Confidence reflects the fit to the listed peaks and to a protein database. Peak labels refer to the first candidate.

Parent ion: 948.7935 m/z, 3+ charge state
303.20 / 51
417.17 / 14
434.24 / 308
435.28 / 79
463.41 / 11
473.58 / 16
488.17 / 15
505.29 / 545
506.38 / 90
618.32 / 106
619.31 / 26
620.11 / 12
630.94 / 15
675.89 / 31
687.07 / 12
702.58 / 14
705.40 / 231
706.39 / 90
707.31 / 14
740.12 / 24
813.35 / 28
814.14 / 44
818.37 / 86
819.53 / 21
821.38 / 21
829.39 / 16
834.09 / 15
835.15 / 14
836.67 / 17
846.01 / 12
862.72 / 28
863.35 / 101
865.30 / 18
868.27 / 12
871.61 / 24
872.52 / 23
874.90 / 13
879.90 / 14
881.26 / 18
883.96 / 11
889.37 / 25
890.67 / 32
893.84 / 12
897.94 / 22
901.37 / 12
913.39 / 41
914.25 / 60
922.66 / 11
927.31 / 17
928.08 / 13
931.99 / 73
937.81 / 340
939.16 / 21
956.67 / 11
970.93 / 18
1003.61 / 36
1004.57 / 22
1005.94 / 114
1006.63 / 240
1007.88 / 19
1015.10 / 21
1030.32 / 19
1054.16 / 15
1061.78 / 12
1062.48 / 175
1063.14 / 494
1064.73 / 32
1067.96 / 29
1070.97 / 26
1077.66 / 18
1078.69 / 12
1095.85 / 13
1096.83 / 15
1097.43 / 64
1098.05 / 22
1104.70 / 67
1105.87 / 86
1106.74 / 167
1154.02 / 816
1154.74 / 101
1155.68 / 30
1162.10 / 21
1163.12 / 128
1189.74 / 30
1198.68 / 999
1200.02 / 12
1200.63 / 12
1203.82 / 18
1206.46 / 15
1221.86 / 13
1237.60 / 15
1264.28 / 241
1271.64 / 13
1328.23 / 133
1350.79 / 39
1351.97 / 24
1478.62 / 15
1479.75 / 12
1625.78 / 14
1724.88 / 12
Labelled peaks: 303.20 (y2 +QR); 434.24 (y3 +M); 505.29 (y4 +A); 618.32 (y5 +L); 705.40 (y6 +S); 818.37 (y7 +L); 889.37 (y8 +A); 1003.61 (y9 +N); 1104.70 (y10 +T); 1350.79 (y12 +FV); 675.89 (y12^2); 740.12 (y13^2 +Q); 1062.48 (y18^2); 1070.97 (b16^2); 931.99 (y16-18^2); 435.28 (y3+i); 506.38 (y4+i); 619.31 (y5+i); 706.39 (y6+i); 819.53 (y7+i); 1004.57 (y9+i); 1351.97 (y12+i)
Best match: [TMT6plex]-ENM[Oxidation]TQDEC[Carbamidomethyl]IQFVTNALSLAMQR 75%; [TMT6plex]-ENMTQDEC[Carbamidomethyl]IQFVTNALSLAM[Oxidation]QR 20%
The fragments leave the site open.

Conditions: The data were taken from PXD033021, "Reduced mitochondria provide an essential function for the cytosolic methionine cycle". Sample: Paratrimastix pyriformis. Conditions of this sample: material: cells; tmt channels: differential centrifugation subcellular fractions (LOPIT). Proteins were proteolysed with trypsin. Acquisition details: instrument Orbitrap Fusion, fragmentation CID. Fragment m/z values are accurate only to about 0.5.